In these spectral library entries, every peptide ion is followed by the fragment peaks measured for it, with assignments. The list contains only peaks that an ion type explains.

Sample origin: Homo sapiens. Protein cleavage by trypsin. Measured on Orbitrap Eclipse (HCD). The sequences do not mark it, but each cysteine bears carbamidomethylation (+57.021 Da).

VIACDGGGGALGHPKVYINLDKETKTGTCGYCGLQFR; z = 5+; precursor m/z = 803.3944
(185.16 : 100) <a2>
(213.16 : 52) <b2>
(284.20 : 11) <b3>
(347.10 : 12) <ACD internal>
(620.35 : 12) <y5>
(780.39 : 17) <y6>
(824.88 : 7) <y14++>
(943.46 : 9) <y7>
(950.15 : 24) <y24+++>
(953.44 : 9) <y16++>
(1000.47 : 8) <y8>
(1010.97 : 10) <y17++>
(1014.84 : 12) <y26+++>
(1052.53 : 6) <y27+++>
(1095.23 : 7) <y29+++>
(1114.23 : 8) <y30+++>
(1124.53 : 10) <y19++>
(1133.24 : 8) <y31+++>
(1152.25 : 16) <y32+++>
(1152.58 : 43) <y32+++ isotope>
(1160.50 : 6) <y9>
(1190.59 : 39) <y33+++>
(1262.61 : 6) <b14>
(1318.58 : 10) <y11>
(1419.63 : 9) <y12>
(1424.71 : 12) <y24++>
ID confidence: 0.99

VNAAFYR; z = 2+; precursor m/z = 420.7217
(120.08 : 21) <imm. F>
(136.08 : 100) <imm. Y>
(158.09 : 10) <y1-NH3>
(175.12 : 29) <y1>
(186.09 : 3) <NA internal>
(186.13 : 4) <a2>
(197.09 : 10) <b2-NH3>
(214.12 : 24) <b2>
(257.13 : 6) <NAA internal>
(268.13 : 3) <b3-NH3>
(285.16 : 7) <b3>
(321.16 : 12) <y2-NH3>
(338.19 : 8) <y2>
(468.23 : 8) <y3-NH3>
(485.25 : 37) <y3>
(556.29 : 29) <y4>
(627.33 : 61) <y5>
(724.35 : 21) <y6-NH3>
(741.37 : 51) <y6>
ID confidence: 0.99